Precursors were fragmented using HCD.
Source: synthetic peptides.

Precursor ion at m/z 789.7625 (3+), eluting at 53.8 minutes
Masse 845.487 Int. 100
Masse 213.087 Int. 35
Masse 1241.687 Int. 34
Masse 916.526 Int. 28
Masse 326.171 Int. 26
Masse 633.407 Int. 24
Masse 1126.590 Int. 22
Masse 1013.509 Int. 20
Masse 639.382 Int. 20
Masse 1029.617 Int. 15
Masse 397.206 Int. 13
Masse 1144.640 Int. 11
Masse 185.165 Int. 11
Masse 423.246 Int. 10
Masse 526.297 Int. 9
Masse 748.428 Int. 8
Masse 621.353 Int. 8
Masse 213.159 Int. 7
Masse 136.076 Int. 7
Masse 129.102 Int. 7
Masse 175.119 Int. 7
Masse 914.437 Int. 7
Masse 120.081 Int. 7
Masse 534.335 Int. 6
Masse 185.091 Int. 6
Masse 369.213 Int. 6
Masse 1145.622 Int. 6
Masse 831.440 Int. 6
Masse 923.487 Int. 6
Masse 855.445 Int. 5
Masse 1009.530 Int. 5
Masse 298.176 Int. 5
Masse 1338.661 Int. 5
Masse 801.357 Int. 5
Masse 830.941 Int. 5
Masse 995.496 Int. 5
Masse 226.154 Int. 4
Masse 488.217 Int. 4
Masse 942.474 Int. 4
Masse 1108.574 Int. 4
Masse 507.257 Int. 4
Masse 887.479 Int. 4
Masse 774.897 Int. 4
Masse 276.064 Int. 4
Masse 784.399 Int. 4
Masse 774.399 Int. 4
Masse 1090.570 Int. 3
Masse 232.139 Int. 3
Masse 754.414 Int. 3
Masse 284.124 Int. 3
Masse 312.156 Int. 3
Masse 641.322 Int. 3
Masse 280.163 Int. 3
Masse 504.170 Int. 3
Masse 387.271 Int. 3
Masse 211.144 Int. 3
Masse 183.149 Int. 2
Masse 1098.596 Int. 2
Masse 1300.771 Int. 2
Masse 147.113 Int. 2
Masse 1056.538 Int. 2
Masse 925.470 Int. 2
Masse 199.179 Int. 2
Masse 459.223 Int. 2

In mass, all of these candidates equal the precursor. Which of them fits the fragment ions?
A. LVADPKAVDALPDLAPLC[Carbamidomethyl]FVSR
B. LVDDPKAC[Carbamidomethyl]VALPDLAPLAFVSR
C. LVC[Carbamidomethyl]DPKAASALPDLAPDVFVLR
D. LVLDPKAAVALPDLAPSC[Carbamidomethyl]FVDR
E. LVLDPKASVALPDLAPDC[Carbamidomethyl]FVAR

Chosen: C (LVC[Carbamidomethyl]DPKAASALPDLAPDVFVLR).

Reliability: 99%
Matched peaks: 175.12 [y1], 387.27 [y3], 534.34 [y4], 633.41 [y5], 748.43 [y6], 845.49 [y7], 423.25 [y7^2+], 916.53 [y8], 1029.62 [y9], 1144.64 [y10], 1241.69 [y11], 621.35 [y11^2+], 213.16 [b2], 488.22 [b4], 784.40 [b7], 855.45 [b8], 942.47 [b9], 1013.51 [b10], 507.26 [b10^2+], 1126.59 [b11], 1338.66 [b13], 995.50 [b10-H2O], 1108.57 [b11-H2O], 185.17 [a2], 1098.60 [a11], 183.15 [int(LP-CO)], 185.09 [int(DP-CO)], 211.14 [int(LP)], 213.09 [int(DP)], 226.15 [int(PK)], 276.06 [int(C[Carbamidomethyl]D)], 284.12 [int(APD)], 312.16 [int(PDV)], 326.17 [int(LPD)], 369.21 [int(SALP)], 397.21 [int(ALPD)], 459.22 [int(PDVF)], 526.30 [int(PKAASA)], 120.08 [imm(F)]